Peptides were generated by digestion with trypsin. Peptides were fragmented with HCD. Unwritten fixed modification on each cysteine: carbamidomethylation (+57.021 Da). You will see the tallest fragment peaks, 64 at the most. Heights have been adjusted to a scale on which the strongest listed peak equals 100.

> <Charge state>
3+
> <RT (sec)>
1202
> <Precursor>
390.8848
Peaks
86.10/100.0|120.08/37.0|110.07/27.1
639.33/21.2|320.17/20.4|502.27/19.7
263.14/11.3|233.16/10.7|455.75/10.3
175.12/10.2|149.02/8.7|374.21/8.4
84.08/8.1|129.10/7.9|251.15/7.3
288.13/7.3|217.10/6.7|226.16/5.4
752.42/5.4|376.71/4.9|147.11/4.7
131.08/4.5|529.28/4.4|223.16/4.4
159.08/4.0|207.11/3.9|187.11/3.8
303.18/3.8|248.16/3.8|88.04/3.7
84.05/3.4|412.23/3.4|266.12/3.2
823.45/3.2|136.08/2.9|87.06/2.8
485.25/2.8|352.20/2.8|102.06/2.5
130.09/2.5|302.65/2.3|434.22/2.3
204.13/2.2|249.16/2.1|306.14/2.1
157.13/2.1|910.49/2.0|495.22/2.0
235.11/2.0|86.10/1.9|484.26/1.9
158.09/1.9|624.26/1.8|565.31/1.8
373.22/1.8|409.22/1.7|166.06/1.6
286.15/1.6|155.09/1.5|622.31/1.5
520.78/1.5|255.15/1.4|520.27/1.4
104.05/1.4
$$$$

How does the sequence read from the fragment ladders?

The precursor ion at m/z 390.8848 carries charge 3+, so its neutral mass is 1169.633 Da.

Starting from water plus a proton (19.018), the y series reads from the C-terminus:
y1 175.12: +156.10 = R
y2 303.18: +128.06 = Q
y3 374.21: +71.03 = A
y4 502.27: +128.06 = Q
y5 639.33: +137.06 = H
y6 752.42: +113.09 = L/I
y7 823.45: +71.03 = A
y8 910.49: +87.04 = S
Remaining mass between the last y ion and MH+: 260.15 = tentatively F + L/I, order unknown

Combined: {260.15}SALHQAQR. These steps give only the mass of each gap. L is written for L/I.

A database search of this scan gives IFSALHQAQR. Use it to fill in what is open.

260.15 Da is IF, whose residues add up to 260.152.
Calculated mass 1169.631 Da; observed 1169.633 Da.

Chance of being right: 99%
Peaks accounted for:
- immonium Q-17, 84.05
- immonium L/I, 86.10
- immonium H, 110.07
- immonium F, 120.08
- SA-28 internal, 131.08
- y1-17, 158.09
- SA internal, 159.08
- y1, 175.12
- FS-28 internal, 207.11
- FS-18 internal, 217.10
- LH-28 internal, 223.16
- a2, 233.16
- FS internal, 235.11
- LH internal, 251.15
- HQ internal, 266.12
- y2-17, 286.15
- FSA-18 internal, 288.13
- y2, 303.18
- FSA internal, 306.14
- y5^2+, 320.17
- y3, 374.21
- y6^2+, 376.71
- SALH internal, 409.22
- y7^2+, 412.23
- y8^2+, 455.75
- y4-18, 484.26
- y4-17, 485.25
- y4, 502.27
- y9-18^2+, 520.27
- y9-18^2+ 13C, 520.78
- y9^2+, 529.28
- y5-17, 622.31
- y5, 639.33
- y6, 752.42
- y7, 823.45
- y8, 910.49